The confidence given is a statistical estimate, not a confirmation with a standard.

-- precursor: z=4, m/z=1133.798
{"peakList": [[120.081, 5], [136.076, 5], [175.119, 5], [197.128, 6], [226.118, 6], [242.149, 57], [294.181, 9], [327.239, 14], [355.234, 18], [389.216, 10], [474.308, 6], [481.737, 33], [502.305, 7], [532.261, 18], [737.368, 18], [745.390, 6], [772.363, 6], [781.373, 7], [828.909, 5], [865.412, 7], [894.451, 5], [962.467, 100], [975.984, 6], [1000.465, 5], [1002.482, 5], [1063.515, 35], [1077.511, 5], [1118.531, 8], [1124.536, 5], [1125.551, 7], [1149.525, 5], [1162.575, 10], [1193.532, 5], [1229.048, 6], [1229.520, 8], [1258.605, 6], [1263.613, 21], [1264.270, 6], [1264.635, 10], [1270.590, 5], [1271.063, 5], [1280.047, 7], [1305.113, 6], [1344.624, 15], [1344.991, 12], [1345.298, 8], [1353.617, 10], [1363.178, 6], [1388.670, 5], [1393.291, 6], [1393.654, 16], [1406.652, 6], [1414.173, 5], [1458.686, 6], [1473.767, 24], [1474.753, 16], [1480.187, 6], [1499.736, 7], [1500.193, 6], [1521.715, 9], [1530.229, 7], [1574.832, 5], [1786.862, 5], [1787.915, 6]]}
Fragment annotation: 175.119 is y1 +R; 737.368 is y6; 865.412 is y7 +Q; 962.467 is y8 +P; 481.737 is y8^2; 1063.515 is y9 +T; 532.261 is y9^2; 1162.575 is y10 +V; 1263.613 is y11 +T; 1473.767 is y13 +PL; 1574.832 is y14 +T; 242.149 is b3 +GAL; 355.234 is b4 +I; 502.305 is b5 +F; 745.390 is b8 +GDA; 1000.465 is b18^2; 1530.229 is b27^2; 1258.605 is y22-NH3^2; 1521.715 is b27-NH3^2; 327.239 is a4; 474.308 is a5; 226.118 is int(PQ); 120.081 is imm F; 136.076 is imm Y
Matches:
* GALIFGDAPNNM[Oxidation]QQFHNQDIFHDLAFTPLTVTPQGEYNVR [0.90]
PTMs: oxidation on M12 | Formula: C203H299N55O62S | Calculated mass: 4531.1655 Da | Share of listed intensity explained: 60% | Observed mass: 4531.163 Da

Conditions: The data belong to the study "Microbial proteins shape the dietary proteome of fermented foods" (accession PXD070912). Metaproteomic survey of 17 fermented foods, each analysed in triplicate, to measure how much microbial protein contributes to the food proteome. This subset holds three tempeh runs. Bead-beating lysis in 5% SDS, S-Trap digestion with trypsin, 1 µg peptides on 75 cm PepMap C18 nanoLC, 140 min gradient, Orbitrap Exploris 480 DDA top-15. Experimental condition: material: tempeh; extract: SDS lysate, S-Trap tryptic peptides. Protease used: trypsin. These are HCD spectra acquired on Orbitrap Exploris 480.